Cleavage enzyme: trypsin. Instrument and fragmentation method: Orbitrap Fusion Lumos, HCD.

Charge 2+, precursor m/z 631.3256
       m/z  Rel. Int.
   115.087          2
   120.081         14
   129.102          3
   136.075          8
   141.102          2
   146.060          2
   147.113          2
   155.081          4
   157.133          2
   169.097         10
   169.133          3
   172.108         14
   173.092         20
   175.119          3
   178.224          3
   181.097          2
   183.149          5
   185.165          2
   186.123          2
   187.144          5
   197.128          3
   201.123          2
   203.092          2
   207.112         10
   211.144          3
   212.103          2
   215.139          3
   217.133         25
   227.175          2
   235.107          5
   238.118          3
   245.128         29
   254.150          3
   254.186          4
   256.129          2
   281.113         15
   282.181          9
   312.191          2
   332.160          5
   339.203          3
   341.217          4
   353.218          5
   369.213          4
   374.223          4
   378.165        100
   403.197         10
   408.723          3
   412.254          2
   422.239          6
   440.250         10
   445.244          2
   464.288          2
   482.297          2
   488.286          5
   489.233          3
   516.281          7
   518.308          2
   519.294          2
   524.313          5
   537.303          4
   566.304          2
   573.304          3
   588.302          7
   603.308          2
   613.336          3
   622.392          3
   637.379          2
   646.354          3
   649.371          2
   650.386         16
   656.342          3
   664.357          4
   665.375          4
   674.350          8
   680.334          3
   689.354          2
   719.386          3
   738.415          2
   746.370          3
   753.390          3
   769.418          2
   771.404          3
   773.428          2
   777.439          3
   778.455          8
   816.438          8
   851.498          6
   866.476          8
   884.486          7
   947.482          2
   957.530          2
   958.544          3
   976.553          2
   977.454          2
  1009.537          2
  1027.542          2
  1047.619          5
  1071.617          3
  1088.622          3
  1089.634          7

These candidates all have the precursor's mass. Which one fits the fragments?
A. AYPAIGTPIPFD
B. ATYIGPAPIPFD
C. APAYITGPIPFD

Candidate A.

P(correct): 0.99
Interpreted peaks: 378.165 is y3; 281.113 is y2; 120.081 is imm F; 440.250 is int. PAIGT; 403.197 is b4; 207.112 is a2; 282.181 is int. PAI; 674.350 is b7; 136.075 is imm Y; 866.476 is b9-H2O; 516.281 is b5; 884.486 is b9; 588.302 is y5; 235.107 is b2; 488.286 is a5; 332.160 is b3; 369.213 is int. IGTP; 537.303 is int. PAIGTP; 753.390 is b8-H2O; 771.404 is b8; 746.370 is y7; 656.342 is b7-H2O; 238.118 is int. GTP-H2O; 646.354 is a7; 339.203 is int. PAIG; 573.304 is b6; 1027.542 is y10; 689.354 is y6; 312.191 is int. TPI; 256.129 is int. GTP; 445.244 is int. YPAI; 1009.537 is y10-H2O